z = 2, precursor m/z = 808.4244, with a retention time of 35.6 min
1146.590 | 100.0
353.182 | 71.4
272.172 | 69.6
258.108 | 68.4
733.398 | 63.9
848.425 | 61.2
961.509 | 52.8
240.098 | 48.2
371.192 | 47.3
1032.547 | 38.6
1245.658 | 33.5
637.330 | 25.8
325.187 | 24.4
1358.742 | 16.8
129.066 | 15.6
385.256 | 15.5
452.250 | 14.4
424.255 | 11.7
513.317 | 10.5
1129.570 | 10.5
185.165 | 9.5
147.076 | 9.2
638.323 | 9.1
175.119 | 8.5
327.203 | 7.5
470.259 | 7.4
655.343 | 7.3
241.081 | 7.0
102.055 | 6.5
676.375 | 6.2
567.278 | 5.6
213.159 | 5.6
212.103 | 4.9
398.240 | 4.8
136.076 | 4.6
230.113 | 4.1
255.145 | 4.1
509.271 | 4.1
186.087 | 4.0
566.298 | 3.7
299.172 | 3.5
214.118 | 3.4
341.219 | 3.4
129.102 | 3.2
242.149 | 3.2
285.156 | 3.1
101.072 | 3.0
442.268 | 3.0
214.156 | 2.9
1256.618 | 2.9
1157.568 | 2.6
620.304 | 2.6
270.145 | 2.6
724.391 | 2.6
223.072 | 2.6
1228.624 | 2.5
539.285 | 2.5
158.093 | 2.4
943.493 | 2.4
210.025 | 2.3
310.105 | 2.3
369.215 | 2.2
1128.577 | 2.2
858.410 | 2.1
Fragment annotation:
175.119  y1
272.172  y2
385.256  y3
513.317  y4
676.375  y5
733.398  y6
848.425  y7
961.509  y8
1032.547  y9
1146.590  y10
1245.658  y11
1358.742  y12
258.108  b2
371.192  b3
470.259  b4
655.343  b6
158.093  y1-NH3
255.145  y2-NH3
943.493  y8-H2O
1128.577  y10-H2O
1129.570  y10-NH3
1228.624  y11-NH3
240.098  b2-H2O
241.081  b2-NH3
353.182  b3-H2O
452.250  b4-H2O
566.298  b5-H2O
567.278  b5-NH3
637.330  b6-H2O
102.055  a1
230.113  a2
442.268  a4
185.165  internal LV-CO
186.087  internal NA
213.159  internal LV
214.118  internal VN
214.156  internal QL-CO
242.149  internal QL
285.156  internal VNA
299.172  internal NAL
327.203  internal LVN
341.219  internal QLV
398.240  internal LVNA
101.072  immonium Q
136.076  immonium Y
Sequence: EQLVNALDGYQIPR (confidence 0.99)
Theoretical neutral mass: 1614.8366 Da
Share of listed intensity explained: 89%
Backbone bonds with an ion: 12 of 13
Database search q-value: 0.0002
Species: Toxoplasma gondii
Order not shown by the fragments: E1-Q2

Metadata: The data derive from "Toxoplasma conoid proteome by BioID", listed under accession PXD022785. Sample species: Toxoplasma gondii RH. The study sought to identify conoid-associated proteins in Toxoplasma gondii tachyzoites by proximity biotinylation (BioID). Three apical bait proteins (SAS6L, RNG2, MORN3) were fused to the biotin ligase BirA*, and streptavidin-enriched proteins were compared with those from the untagged parental line by label-free spectral counting. Sample conditions: strain: RH Δku80 TATi; material: tachyzoites; treatment: biotin; dose: 150 µM; time: 24 h; medium: ED1 medium in human foreskin fibroblasts; extract: streptavidin pulldown. The protease used was trypsin. Mass spectrometer: Q Exactive.